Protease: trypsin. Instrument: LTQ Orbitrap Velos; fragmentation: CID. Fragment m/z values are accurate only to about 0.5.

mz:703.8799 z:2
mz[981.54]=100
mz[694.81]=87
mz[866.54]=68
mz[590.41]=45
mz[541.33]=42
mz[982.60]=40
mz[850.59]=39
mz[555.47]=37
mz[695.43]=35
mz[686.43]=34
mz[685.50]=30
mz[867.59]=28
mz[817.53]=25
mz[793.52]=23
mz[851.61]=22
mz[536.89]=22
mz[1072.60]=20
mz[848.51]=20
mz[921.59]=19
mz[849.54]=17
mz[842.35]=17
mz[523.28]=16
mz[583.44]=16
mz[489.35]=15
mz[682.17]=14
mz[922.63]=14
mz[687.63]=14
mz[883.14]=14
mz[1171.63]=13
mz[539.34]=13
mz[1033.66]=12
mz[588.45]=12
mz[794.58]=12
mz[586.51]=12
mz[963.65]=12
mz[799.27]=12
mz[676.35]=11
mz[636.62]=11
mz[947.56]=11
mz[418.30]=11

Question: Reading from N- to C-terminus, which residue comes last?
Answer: Lysine [K].

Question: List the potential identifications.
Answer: [Gln->pyro-Glu]-QSVKDYLTATVAK (near certain)

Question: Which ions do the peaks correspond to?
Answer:
m/z 418.30: y4
m/z 489.35: y5
m/z 590.41: y6
m/z 866.54: y8
m/z 981.54: y9
m/z 555.47: y10^2
m/z 541.33: b5
m/z 817.53: b7
m/z 685.50: y7-18
m/z 848.51: y8-18
m/z 523.28: b5-18
m/z 1072.60: b10-18
m/z 1171.63: b11-18
m/z 676.35: a6
m/z 686.43: b6-18 or y7-17
m/z 694.81: precursor-18^2
m/z 867.59: y8 13C
m/z 982.60: y9 13C

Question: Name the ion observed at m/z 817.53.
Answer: m/z 817.53, ion b7, the first 7 residues (QSVKDYL), charge 1+.

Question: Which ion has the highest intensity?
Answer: m/z 981.54 = y9; the last 9 residues (DYLTATVAK), charge 1+.

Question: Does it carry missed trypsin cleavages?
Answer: After K4; 1 in total.

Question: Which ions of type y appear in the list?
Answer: y4, y5, y6, y8, y9 and y10.